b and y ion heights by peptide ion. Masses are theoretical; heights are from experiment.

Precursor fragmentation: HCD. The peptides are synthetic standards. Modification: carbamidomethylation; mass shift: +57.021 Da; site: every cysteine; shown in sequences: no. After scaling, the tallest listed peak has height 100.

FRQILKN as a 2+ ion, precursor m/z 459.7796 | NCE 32
BEGIN PEAKS
[133.061] 25 <y1>
[261.156] 18 <y2>
[304.177] 7 <b2>
[374.240] 2 <y3>
[393.753] 2 <b6²⁺>
[432.235] 17 <b3>
[545.319] 50 <b4>
[658.404] 100 <b5>
[786.498] 27 <b6>
END PEAKS

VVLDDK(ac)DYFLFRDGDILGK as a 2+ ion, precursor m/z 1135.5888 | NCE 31
BEGIN PEAKS
[147.113] 14 <y1>
[199.144] 100 <b2>
[204.134] 91 <y2>
[317.218] 81 <y3>
[430.302] 35 <y4>
[602.351] 15 <y6>
[722.385] 11 <y12²⁺>
[864.951] 13 <y14²⁺>
[873.479] 17 <y8>
[922.465] 33 <y15²⁺>
[979.978] 10 <y16²⁺>
[1020.547] 49 <y9>
[1036.520] 54 <y17²⁺>
[1133.631] 17 <y10>
[1280.700] 31 <y11>
[1443.763] 41 <y12>
[1558.790] 35 <y13>
[1840.875] 18 <b15>
END PEAKS

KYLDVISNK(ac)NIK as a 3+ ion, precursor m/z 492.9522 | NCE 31
BEGIN PEAKS
[147.113] 10 <y1>
[260.197] 4 <y2>
[292.166] 2 <b2>
[373.214] 5 <y6²⁺>
[374.240] 10 <y3>
[405.250] 7 <b3>
[520.277] 24 <b4>
[544.345] 15 <y4>
[619.345] 85 <b5>
[658.388] 22 <y5>
[732.429] 10 <b6>
[745.420] 100 <y6>
[858.504] 6 <y7>
END PEAKS

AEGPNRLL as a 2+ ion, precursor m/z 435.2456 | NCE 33
BEGIN PEAKS
[132.102] 5 <y1>
[201.087] 23 <b2>
[245.186] 2 <y2>
[258.108] 3 <b3>
[306.695] 17 <y5²⁺>
[335.206] 5 <y6²⁺>
[401.287] 5 <y3>
[515.330] 16 <y4>
[612.383] 19 <y5>
[625.305] 2 <b6>
[669.404] 100 <y6>
[798.447] 5 <y7>
END PEAKS

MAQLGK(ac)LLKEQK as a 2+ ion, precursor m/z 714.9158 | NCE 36
BEGIN PEAKS
[147.113] 29 <y1>
[203.085] 34 <b2>
[275.171] 23 <y2>
[331.143] 100 <b3>
[404.214] 21 <y3>
[444.228] 8 <b4>
[464.795] 3 <y7²⁺>
[493.306] 8 <y8²⁺>
[532.309] 60 <y4>
[549.848] 11 <y9²⁺>
[613.877] 3 <y10²⁺>
[645.393] 35 <y5>
[649.396] 11 <y11²⁺>
[671.354] 11 <b6>
[758.477] 37 <y6>
[784.439] 7 <b7>
[928.583] 16 <y7>
[985.604] 96 <y8>
[1098.688] 48 <y9>
[1154.660] 7 <b10>
[1226.747] 7 <y10>
[1297.784] 2 <y11>
END PEAKS

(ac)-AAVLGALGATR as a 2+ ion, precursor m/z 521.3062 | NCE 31
BEGIN PEAKS
[175.119] 3 <y1>
[185.092] 22 <b2>
[276.167] 3 <y2>
[284.160] 84 <b3>
[347.204] 5 <y3>
[379.730] 2 <y8²⁺>
[397.245] 16 <b4>
[404.225] 33 <y4>
[429.264] 1 <y9²⁺>
[454.266] 19 <b5>
[517.309] 14 <y5>
[525.303] 12 <b6>
[588.346] 12 <y6>
[638.387] 1 <b7>
[645.368] 100 <y7>
[758.452] 59 <y8>
[857.520] 2 <y9>
END PEAKS

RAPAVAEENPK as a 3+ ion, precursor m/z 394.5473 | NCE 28
BEGIN PEAKS
[147.113] 20 <y1>
[198.621] 3 <b4²⁺>
[228.146] 9 <b2>
[244.166] 48 <y2>
[248.156] 5 <b5²⁺>
[283.674] 7 <b6²⁺>
[344.169] 7 <y6²⁺>
[358.208] 11 <y3>
[396.235] 100 <b4>
[487.251] 27 <y4>
[495.304] 63 <b5>
[566.341] 13 <b6>
[616.294] 46 <y5>
[687.331] 62 <y6>
END PEAKS

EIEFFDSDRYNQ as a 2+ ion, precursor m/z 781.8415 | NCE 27
BEGIN PEAKS
[147.076] 42 <y1>
[243.134] 90 <b2>
[261.119] 25 <y2>
[372.177] 100 <b3>
[424.183] 11 <y3>
[519.245] 19 <b4>
[580.284] 18 <y4>
[596.257] 21 <y9²⁺>
[695.311] 19 <y5>
[897.370] 92 <y7>
[1044.438] 82 <y8>
[1191.506] 27 <y9>
[1320.549] 20 <y10>
END PEAKS

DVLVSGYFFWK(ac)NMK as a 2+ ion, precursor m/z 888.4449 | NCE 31
BEGIN PEAKS
[147.113] 6 <y1>
[215.103] 100 <b2>
[328.187] 71 <b3>
[392.196] 25 <y3>
[427.255] 8 <b4>
[562.302] 32 <y4>
[748.381] 34 <y5>
[895.449] 36 <y6>
[1042.518] 32 <y7>
[1205.581] 7 <y8>
[1262.603] 29 <y9>
[1349.635] 81 <y10>
[1448.703] 20 <y11>
END PEAKS

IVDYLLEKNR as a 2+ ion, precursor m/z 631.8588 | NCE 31
BEGIN PEAKS
[175.119] 7 <y1>
[213.160] 23 <b2>
[289.162] 6 <y2>
[328.187] 33 <b3>
[386.737] 6 <y6²⁺>
[417.257] 17 <y3>
[468.269] 22 <y7²⁺>
[491.250] 13 <b4>
[525.783] 31 <y8²⁺>
[546.299] 30 <y4>
[575.317] 28 <y9²⁺>
[604.334] 7 <b5>
[659.383] 60 <y5>
[772.468] 37 <y6>
[935.531] 28 <y7>
[1050.558] 100 <y8>
[1149.626] 11 <y9>
END PEAKS